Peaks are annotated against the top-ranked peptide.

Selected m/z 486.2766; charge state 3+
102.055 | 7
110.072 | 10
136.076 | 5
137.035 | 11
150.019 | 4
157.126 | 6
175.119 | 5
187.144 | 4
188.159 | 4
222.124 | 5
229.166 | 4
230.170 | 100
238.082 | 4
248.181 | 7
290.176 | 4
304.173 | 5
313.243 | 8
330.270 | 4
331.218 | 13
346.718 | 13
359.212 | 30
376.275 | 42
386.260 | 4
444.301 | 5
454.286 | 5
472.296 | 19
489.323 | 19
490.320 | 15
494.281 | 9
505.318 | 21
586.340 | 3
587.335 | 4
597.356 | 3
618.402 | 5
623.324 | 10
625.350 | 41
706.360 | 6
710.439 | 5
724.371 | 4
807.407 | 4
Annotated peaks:
| m/z | ion |
|---|---|
| 376.275 | y1 |
| 490.320 | y2 |
| 359.212 | b1 |
| 472.296 | b2 |
| 625.350 | b3 |
| 587.335 | y3-NH3 |
| 454.286 | b2-H2O |
| 304.173 | b3-H2O++ |
| 331.218 | a1 |
| 444.301 | a2 |
| 597.356 | a3 |
| 102.055 | immonium E |
| 110.072 | immonium H |
| 230.170 | tag ion |
Peptide call: [+229.1629]-ELH[+15.9949]LDNNK[+229.1629]
Estimated confidence: 0.90
Mods: a TMT 6/10/11-plex tag on the N-terminus, oxidation on H3 and a TMT 6/10/11-plex tag on K8
Elemental formula: C57[13C]8H107N15[15N]2O20
Theoretical neutral mass: 1455.8087 Da
Precursor mass error: -0.5 ppm
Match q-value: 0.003
Stretches of unproven order: L4-N6

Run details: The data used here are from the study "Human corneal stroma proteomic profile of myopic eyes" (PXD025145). Species: Homo sapiens. Experimental condition: run type: fraction series; material: corneal stroma tissue (surgical lenticule); clinical group: myopia; tmt channels: low myopia (3 pools) and high myopia (3 pools); fraction: fraction 5. Peptides were produced with trypsin as the protease. Peptides were fragmented with HCD and the spectra were recorded on Q Exactive.